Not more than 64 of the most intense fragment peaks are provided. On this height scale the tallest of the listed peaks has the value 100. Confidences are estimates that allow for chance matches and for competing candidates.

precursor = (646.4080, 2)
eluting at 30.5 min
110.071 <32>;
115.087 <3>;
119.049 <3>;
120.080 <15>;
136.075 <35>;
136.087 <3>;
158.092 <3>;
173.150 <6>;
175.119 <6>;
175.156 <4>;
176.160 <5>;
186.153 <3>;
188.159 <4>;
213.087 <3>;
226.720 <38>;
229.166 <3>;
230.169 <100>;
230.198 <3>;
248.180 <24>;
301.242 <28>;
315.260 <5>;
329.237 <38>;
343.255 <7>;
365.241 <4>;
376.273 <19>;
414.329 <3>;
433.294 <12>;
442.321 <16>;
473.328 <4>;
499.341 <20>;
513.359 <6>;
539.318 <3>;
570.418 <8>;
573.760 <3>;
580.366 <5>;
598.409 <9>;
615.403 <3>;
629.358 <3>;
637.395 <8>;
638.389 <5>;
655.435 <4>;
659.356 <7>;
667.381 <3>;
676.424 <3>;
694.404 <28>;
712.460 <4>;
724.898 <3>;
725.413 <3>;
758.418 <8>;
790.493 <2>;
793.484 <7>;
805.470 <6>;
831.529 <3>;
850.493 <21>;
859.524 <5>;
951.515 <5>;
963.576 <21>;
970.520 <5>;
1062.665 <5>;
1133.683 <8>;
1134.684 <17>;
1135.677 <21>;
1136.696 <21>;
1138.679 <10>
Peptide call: [TMT6plex]-VLGVGGFGK[TMT6plex] 65%; else [TMT6plex]-VIGVGGFGK[TMT6plex] 30%
Assignments (best match): 120.08 is F immonium, 230.17 is whole tag, 301.24 is a1, 329.24 is b1, 376.27 is y1, 414.33 is a2, 433.29 is y2, 442.32 is b2, 499.34 is b3, 570.42 is a4, 580.37 is y3, 598.41 is b4, 655.44 is b5, 694.40 is y5, 712.46 is b6, 831.53 is a7, 850.49 is y7, 859.52 is b7, 963.58 is y8

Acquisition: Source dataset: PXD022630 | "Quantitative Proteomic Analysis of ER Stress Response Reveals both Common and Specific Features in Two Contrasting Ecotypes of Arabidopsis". Sample from Arabidopsis thaliana. Conditions of this sample: material: whole seedlings. Proteolysis: trypsin. Note that the data were acquired on Q Exactive with HCD fragmentation.